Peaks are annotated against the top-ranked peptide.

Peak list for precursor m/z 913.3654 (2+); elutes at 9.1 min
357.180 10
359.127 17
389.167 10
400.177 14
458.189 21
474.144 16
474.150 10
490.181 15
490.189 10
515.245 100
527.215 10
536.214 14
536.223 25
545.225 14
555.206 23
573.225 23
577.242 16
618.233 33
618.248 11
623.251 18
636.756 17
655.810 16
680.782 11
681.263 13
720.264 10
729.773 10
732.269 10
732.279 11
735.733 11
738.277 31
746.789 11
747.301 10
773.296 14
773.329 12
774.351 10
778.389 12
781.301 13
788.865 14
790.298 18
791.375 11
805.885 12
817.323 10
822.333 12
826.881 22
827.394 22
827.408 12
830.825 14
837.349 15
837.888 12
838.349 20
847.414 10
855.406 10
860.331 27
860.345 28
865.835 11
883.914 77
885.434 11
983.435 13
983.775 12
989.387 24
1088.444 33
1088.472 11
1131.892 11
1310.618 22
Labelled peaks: VDSS internal at 389.17, b5+ at 490.18, y5+ at 536.22, b6+ at 618.23, y6+ at 623.25, y7-H2O+ at 720.26, b7+ at 732.28, y7+ at 738.28, y8+ at 837.35, b8+ at 860.35, b9+ at 989.39, b10+ at 1088.44
Potential peptides: {"ADSTDQNQEVDSSDSVE": 0.99}
Modifications: none
Elemental formula: C69H108N20O38
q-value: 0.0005
Source protein: Mucin-like protein 2 (Mucl2, P02815)

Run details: Source species: Mus musculus. There was no protease digestion in this experiment. Mass spectrometer used: timsTOF HT.